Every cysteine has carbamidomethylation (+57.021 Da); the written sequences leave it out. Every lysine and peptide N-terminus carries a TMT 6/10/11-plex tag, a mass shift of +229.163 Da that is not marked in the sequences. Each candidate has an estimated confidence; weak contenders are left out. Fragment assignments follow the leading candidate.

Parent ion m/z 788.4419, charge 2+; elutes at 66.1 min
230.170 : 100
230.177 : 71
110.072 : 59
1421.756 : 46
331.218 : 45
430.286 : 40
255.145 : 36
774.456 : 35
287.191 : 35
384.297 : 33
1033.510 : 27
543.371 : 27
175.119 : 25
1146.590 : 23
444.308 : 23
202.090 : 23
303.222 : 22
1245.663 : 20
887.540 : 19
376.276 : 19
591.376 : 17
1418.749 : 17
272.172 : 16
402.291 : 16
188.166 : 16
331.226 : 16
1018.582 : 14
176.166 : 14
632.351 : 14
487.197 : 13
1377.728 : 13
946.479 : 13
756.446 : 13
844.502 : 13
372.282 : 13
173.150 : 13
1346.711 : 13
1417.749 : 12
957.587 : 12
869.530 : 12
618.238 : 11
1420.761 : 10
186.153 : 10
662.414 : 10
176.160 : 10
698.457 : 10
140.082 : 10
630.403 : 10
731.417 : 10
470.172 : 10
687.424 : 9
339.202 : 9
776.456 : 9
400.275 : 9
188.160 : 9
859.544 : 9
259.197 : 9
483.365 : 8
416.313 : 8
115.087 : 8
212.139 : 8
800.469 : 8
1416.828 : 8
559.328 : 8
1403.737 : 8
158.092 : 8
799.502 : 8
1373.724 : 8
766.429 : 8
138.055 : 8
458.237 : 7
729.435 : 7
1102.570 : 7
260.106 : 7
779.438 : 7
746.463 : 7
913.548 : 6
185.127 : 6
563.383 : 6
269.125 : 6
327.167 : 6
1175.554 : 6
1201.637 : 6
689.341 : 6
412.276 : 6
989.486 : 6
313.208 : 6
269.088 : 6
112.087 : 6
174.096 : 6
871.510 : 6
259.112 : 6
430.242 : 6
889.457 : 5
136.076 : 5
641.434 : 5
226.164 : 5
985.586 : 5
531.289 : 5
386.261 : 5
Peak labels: 175.119 (y1), 272.172 (y2), 430.242 (y4), 689.341 (y6), 889.457 (y8), 946.479 (y9), 1033.510 (y10), 1146.590 (y11), 1245.663 (y12), 331.218 (b1), 430.286 (b2), 543.371 (b3), 630.403 (b4), 687.424 (b5), 774.456 (b6), 887.540 (b7), 1018.582 (b8), 158.092 (y1-17), 255.145 (y2-17), 412.276 (b2-18), 756.446 (b6-18), 869.530 (b7-18), 303.222 (a1), 402.291 (a2), 746.463 (a6), 859.544 (a7), 779.438 (precursor-18^2), 112.087 (Imm-R-17), 230.170 (whole tag)
Call: TVLSGSIMQGTPR
Chance of being right: 99%
Modifications: only the fixed ones | Chemical formula: C64[13C]4H119N18[15N]O21S | Calculated monoisotopic mass: 1574.8653 Da | Explained intensity: 40% | Protein's organism: Homo sapiens | Order not shown by the fragments: G10-T11

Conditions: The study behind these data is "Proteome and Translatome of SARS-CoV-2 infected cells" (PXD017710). Origin (species): Homo sapiens. Sample conditions: run type: fraction series; material: cells; fraction: 7. Protein digestion was performed with trypsin. Spectra were recorded on Q Exactive HF using HCD fragmentation.